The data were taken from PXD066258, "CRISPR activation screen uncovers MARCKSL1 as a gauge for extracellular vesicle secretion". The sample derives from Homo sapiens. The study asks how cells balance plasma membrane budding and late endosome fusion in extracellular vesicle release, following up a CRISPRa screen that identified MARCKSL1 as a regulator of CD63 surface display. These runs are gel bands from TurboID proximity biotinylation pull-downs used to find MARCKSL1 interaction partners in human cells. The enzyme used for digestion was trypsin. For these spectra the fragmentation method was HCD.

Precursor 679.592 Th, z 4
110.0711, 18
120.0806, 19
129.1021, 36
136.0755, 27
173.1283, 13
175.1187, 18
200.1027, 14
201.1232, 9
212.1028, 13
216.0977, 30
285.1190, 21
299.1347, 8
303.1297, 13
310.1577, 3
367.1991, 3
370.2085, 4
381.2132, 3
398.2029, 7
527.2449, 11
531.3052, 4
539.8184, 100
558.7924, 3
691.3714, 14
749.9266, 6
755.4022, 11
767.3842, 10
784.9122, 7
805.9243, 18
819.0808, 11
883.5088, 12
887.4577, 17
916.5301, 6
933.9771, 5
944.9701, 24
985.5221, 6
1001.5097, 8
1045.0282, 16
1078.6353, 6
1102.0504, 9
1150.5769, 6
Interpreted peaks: 175.1187 -> y1 +R, 1078.6353 -> y9, 539.8184 -> y9 2+, 691.3714 -> y12 2+ +TSD, 755.4022 -> y13 2+ +Q, 805.9243 -> y14 2+ +T, 887.4577 -> y15 2+ +Y, 944.9701 -> y16 2+ +D, 1001.5097 -> y17 2+ +L, 1045.0282 -> y18 2+ +S, 1102.0504 -> y19 2+ +N, 1150.5769 -> y20 2+ +P, 767.3842 -> y20 3+, 216.0977 -> b2 +SQ, 303.1297 -> b3 +S, 531.3052 -> y9-NH3 2+, 285.1190 -> b3-H2O, 398.2029 -> b4-H2O, 173.1283 -> int(SL-CO), 201.1232 -> int(SL), 212.1028 -> int(PN), 299.1347 -> int(PNS), 527.2449 -> int(PNSLD), 110.0711 -> imm(H), 136.0755 -> imm(Y)
Best hit: SQSLPNSLDYTQTSDPGRHVMLLR [99%]
Mods: none; Calculated monoisotopic mass: 2714.3446 Da; Bonds covered: 13 of 23; Organism: Homo sapiens; Precursor neutral mass: 2714.339 Da